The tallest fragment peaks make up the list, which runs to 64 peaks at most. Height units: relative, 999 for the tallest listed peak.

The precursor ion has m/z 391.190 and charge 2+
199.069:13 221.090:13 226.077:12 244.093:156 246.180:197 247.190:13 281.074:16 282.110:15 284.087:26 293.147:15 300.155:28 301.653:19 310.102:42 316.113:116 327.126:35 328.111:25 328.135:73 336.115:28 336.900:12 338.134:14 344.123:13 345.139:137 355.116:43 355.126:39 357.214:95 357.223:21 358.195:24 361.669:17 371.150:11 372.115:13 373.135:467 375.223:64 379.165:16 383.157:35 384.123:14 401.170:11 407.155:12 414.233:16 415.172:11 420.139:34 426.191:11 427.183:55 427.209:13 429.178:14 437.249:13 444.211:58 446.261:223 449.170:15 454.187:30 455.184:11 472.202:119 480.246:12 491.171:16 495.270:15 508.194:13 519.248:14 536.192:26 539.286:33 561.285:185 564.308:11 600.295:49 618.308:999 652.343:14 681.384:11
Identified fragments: 246.180 y2, 375.223 y3, 446.261 y4, 561.285 y5, 618.308 y6, 221.090 b2, 336.115 b3, 407.155 b4, 536.192 b5, 357.214 y3-H2O, 358.195 y3-NH3, 600.295 y6-H2O, 244.093 int(GDA), 300.155 int(AEV), 316.113 int(DAE), 373.135 int(GDAE)
Call: YGDAEVK [confident]
Theoretical neutral mass: 780.3654 Da
Matched intensity: 68%
Bond coverage: 5 of 6
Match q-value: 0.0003
Taxon: Caulobacter vibrioides
Residues whose order the peaks leave open: V6-K7

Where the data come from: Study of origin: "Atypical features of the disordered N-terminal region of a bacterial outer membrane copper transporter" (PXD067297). Species of origin: Caulobacter vibrioides NA1000. Conditions of this sample: strain: NA1000; medium: PYE. enzyme=trypsin. The peptides were measured on timsTOF Pro.